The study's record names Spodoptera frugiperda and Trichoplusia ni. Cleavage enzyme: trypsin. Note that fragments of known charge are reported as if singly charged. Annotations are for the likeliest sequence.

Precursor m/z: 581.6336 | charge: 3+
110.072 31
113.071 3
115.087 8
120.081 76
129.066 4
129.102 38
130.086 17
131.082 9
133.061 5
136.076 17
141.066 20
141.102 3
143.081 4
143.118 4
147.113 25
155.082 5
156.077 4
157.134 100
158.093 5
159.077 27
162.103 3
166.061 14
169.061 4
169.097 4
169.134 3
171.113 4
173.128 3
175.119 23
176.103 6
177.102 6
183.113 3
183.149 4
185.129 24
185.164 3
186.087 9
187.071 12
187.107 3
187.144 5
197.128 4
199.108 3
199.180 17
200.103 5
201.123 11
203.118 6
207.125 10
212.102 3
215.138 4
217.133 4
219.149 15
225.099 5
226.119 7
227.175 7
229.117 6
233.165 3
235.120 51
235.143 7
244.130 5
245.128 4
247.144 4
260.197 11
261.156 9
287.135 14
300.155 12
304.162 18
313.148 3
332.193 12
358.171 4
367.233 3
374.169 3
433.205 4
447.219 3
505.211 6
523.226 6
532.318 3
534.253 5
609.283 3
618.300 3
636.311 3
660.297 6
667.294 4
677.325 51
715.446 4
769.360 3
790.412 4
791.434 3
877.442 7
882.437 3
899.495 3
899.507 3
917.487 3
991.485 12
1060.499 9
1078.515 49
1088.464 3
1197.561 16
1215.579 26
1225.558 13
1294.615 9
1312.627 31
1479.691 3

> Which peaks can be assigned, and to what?
y1+ +R 175.119
y2+ +E 304.162
y3+ +E 433.205
y5+ +PF 677.325
y6+ +L 790.412
y7+ +S 877.442
y8+ +N 991.485
y9+ +S 1078.515
y10+ +H 1215.579
y11+ +P 1312.627
b2+ +AI 185.129
b3+ +F 332.193
y1-NH3+ 158.093
y2-NH3+ 287.135
y5-NH3+ 660.297
y9-H2O+ 1060.499
y10-H2O+ 1197.561
y11-H2O+ 1294.615
a2+ 157.134
VP-CO internal 169.134
SL-CO internal 173.128
SL-H2O internal 183.113
VP internal 197.128
SL internal 201.123
PH-CO internal 207.125
PF-CO internal 217.133
FV-CO internal 219.149
HS internal 225.099
PH internal 235.120
PF internal 245.128
FV internal 247.144
PFE internal 374.169
PHSNS internal 523.226
PHSNSL internal 636.311
imm. H 110.072
imm. F 120.081

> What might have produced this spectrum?
AIFVPHSNSLPFEER
Conf.: almost certain, 99%
Could also be: none found

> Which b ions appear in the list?
b2 and b3.